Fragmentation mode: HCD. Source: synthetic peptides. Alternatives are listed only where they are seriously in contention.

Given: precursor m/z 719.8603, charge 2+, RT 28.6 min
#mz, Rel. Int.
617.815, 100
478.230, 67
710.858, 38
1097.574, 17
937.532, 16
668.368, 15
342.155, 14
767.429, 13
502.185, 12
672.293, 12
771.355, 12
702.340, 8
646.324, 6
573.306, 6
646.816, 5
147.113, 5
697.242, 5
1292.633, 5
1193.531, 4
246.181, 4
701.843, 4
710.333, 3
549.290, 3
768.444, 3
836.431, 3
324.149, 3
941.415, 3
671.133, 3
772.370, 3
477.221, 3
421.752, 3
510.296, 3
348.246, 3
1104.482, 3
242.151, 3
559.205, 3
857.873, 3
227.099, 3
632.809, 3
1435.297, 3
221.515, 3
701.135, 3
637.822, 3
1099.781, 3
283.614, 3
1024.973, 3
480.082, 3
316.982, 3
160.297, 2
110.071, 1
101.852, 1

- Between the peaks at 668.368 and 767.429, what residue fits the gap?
  The residue mass of valine (V) is 99.068, which matches the gap of 99.061.

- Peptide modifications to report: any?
  Yes, report carbamidomethylation on C4.

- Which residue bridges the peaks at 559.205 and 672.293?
  Subtraction gives 113.088, which matches the residue mass of leucine or isoleucine (L/I) (113.084).

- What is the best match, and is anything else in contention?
  FGHC(cam)GIVGTTYVK (99%)

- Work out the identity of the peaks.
  imm H = 110.071, y(1)+ = 147.113, y(2)+ = 246.181, b(3)-H2O+ = 324.149, b(3)+ = 342.155, b(4)+ = 502.185, y(4)+ = 510.296, y(10)++ = 549.290, b(5)+ = 559.205, y(11)++ = 617.815, y(12)-NH3++ = 637.822, y(12)++ = 646.324, b(12)++ = 646.816, y(6)+ = 668.368, b(6)+ = 672.293, prec-H2O++ = 710.858, y(7)+ = 767.429, b(7)+ = 771.355, y(9)+ = 937.532, y(10)+ = 1097.574, b(11)+ = 1193.531, b(12)+ = 1292.633

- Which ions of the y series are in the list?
  y1, y2, y4, y6, y7, y9, y10, y11 and y12.

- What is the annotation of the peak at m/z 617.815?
  m/z 617.815 is assigned as y(11)++, that is, the last 11 residues (HCGIVGTTYVK), charge 2+.